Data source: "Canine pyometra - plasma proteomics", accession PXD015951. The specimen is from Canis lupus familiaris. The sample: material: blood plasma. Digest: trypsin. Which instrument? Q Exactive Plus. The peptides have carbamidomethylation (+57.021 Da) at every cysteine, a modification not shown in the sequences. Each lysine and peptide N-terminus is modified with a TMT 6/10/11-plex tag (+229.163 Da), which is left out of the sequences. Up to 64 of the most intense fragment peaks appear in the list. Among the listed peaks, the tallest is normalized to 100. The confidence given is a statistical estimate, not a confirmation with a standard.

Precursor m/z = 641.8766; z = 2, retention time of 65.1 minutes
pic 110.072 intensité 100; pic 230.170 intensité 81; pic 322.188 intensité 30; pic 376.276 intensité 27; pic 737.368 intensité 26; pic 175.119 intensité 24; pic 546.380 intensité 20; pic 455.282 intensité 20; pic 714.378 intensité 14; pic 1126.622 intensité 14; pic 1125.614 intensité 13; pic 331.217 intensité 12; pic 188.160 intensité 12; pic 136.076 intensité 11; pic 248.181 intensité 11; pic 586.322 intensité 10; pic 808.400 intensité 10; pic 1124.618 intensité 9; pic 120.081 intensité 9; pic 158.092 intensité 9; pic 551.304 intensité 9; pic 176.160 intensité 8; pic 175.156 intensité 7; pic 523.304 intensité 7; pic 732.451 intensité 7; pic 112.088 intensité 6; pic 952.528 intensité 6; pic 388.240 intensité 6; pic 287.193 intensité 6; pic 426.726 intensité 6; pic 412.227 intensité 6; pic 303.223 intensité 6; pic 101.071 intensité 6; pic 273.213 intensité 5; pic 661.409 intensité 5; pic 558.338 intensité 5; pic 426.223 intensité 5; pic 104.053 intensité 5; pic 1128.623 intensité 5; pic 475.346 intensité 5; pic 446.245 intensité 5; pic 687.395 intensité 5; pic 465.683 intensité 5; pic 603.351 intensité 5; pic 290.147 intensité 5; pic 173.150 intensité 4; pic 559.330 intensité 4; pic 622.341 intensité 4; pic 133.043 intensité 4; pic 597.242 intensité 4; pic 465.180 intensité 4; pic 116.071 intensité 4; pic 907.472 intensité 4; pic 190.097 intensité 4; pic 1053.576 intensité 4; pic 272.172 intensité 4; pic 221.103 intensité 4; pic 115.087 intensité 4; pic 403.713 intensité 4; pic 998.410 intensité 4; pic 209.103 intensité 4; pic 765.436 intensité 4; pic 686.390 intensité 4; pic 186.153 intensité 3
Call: TGYADAVK
Conf.: 0.99
Modified residues: only the fixed ones
Formula: C52[13C]8H97N11[15N]2O17
Intensity explained: 36%
Precursor neutral mass: 1281.739 Da
Order not fixed by the main ion series: none
Fragment ions:
y1	376.276
y2	475.346
y3	546.380
y4	661.409
y5	732.451
y7	952.528
b1	331.217
b2	388.240
b3	551.304
b4	622.341
b5	737.368
b6	808.400
b7	907.472
a1	303.223
a3	523.304
immonium Y	136.076
cleaved tag	230.170